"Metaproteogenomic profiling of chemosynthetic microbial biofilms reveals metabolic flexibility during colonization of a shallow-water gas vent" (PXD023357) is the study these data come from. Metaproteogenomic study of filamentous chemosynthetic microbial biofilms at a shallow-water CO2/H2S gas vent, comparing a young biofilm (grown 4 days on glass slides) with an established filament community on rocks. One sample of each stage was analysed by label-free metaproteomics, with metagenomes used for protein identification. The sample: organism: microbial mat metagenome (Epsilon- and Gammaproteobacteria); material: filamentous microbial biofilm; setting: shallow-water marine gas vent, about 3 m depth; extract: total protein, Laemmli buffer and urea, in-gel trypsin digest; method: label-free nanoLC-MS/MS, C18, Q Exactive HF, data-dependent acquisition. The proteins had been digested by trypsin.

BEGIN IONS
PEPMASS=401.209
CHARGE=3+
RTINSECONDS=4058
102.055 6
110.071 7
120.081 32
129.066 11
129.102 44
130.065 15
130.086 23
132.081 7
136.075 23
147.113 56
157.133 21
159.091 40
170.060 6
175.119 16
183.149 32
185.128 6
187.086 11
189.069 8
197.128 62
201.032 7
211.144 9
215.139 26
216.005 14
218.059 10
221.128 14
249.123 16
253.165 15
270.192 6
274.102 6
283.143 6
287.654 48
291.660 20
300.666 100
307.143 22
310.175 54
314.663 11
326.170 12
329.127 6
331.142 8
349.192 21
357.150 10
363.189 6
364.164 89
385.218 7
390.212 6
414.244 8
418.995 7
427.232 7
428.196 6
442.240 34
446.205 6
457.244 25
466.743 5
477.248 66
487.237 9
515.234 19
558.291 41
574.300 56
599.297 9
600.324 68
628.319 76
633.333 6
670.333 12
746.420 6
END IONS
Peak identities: y(1) +K (147.113) | y(2) +C(cam) (307.143) | y(3) +G (364.164) | y(4) +I (477.248) | y(5) +P (574.300) | y(5)++ (287.654) | b(2) +IR (270.192) | b(3) +D (385.218) | b(4) +G (442.240) | b(5) +W (628.319) | b(5)++ (314.663) | b(6)++ +P (363.189) | y(1)-H2O (129.102) | y(1)-NH3 (130.086) | b(2)-NH3 (253.165) | a(4) (414.244) | a(5) (600.324) | internal IGC(cam) (331.142) | internal PIGC(cam) (428.196) | internal RDGW (515.234) | immonium W (159.091)
Best candidate: IRDGWPIGC(cam)K, almost certain
PTMs: carbamidomethylation on C9
Molecular formula: C53H84N16O14S
Calculated monoisotopic mass: 1200.6074 Da
Intensity explained: 49%
Bonds covered: 8 of 9
Precursor neutral mass: 1200.605 Da
Residues the ladder does not order: I1-R2